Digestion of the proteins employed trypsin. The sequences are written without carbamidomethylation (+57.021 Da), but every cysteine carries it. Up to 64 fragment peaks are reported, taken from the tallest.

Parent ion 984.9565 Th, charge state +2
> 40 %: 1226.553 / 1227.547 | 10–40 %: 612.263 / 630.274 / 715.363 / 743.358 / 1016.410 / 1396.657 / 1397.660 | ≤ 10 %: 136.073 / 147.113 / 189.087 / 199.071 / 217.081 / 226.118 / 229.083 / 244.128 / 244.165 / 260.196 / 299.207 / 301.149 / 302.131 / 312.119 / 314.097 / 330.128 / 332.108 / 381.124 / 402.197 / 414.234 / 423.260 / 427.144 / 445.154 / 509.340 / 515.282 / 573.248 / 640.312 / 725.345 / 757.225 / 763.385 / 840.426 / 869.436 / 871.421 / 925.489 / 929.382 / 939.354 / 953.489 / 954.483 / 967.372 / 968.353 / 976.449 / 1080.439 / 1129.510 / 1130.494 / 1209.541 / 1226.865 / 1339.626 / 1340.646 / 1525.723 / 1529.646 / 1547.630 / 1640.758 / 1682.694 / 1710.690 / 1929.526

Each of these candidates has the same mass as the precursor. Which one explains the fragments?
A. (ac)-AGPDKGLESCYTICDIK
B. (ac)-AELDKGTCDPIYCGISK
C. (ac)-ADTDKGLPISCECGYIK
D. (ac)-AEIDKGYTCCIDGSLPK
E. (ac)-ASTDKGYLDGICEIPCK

C - (ac)-ADTDKGLPISCECGYIK.

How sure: 99%
Marked peaks:
  136.073 immonium Y
  147.113 y1
  189.087 internal DT-CO
  199.071 internal DT-H2O
  217.081 internal DT
  229.083 b2
  244.128 internal DK
  260.196 y2
  299.207 internal KGL
  301.149 internal DKG
  302.131 a3
  312.119 b3-H2O
  314.097 internal DTD-H2O
  330.128 b3
  332.108 internal DTD
  381.124 internal CGY
  402.197 internal TDKG
  414.234 internal DKGL
  423.260 y3
  427.144 b4-H2O
  445.154 b4
  573.248 b5
  612.263 b6-H2O
  630.274 b6
  640.312 y5
  715.363 a7
  725.345 b7-H2O
  743.358 b7
  929.382 y7
  953.489 b9
  976.449 p-NH3(2+)
  1016.410 y8
  1129.510 y9
  1209.541 y10-NH3
  1226.553 y10
  1339.626 y11
  1396.657 y12
  1397.660 y12 isotope
  1529.646 b14-NH3